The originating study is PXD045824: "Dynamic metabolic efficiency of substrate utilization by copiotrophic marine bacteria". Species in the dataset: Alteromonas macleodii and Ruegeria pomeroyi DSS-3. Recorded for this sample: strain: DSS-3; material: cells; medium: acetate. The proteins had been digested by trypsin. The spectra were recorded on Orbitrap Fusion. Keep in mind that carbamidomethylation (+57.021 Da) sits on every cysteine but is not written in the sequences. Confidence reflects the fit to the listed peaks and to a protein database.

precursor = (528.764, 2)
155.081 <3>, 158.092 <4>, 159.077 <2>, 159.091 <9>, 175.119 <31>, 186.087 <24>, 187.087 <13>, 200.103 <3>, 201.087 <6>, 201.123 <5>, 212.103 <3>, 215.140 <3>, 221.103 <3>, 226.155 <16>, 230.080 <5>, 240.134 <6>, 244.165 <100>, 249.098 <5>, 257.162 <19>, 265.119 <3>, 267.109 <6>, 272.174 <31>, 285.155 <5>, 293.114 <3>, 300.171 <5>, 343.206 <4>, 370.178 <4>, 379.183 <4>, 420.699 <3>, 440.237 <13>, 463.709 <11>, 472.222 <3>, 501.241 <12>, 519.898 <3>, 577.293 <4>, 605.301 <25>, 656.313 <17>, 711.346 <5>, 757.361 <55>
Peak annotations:
175.119,y1 +R
440.237,y4 +HGA
656.313,y6 +SE
757.361,y7 +T
379.183,y7++
472.222,y8++ +W
300.171,b2 +LW
158.092,y1-NH3
370.178,y7-H2O++
463.709,y8-NH3++
272.174,a2
159.091,imm W
Ranked matches:
- LWTSEHGAR (very high, 99%)
Bonds covered: 5 of 8
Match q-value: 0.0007